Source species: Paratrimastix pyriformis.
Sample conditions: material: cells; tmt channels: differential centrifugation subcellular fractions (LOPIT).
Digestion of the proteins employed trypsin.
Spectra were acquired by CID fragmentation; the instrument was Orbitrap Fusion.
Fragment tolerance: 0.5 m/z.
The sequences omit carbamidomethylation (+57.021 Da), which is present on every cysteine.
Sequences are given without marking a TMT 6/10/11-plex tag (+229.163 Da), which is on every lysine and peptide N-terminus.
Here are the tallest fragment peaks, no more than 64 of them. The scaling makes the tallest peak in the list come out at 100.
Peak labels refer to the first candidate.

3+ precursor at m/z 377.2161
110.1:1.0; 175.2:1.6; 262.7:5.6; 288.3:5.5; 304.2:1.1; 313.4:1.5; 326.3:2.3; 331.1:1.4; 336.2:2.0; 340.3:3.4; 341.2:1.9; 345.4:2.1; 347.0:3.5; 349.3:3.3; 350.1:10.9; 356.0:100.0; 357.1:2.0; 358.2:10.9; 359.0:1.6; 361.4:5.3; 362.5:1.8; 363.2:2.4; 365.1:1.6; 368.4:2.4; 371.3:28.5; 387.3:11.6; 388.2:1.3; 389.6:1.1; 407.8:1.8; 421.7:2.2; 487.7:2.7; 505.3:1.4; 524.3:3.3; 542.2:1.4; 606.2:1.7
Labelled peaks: 288.3 = y_2; 387.3 = y_3; 524.3 = y_4; 262.7 = y_4 2+; 358.2 = b_2; 421.7 = b_6 2+; 340.3 = b_2-H2O; 363.2 = b_5-H2O 2+; 371.3 = precursor-H2O 3+; 359.0 = b_2 isotope; 388.2 = y_3 isotope
Rank 1: AGM(+15.99)THVIR
How sure: firm, 99%
Calculated mass: 1128.6277 Da | Share of listed intensity explained: 33% | From protein: 60S ribosomal protein L3 (PAPYR_9099, A0ABQ8UBZ4) | Position in protein: 51-58 | Organism: Paratrimastix pyriformis | Order not shown by the fragments: A1-G2, M3-T4, I7-R8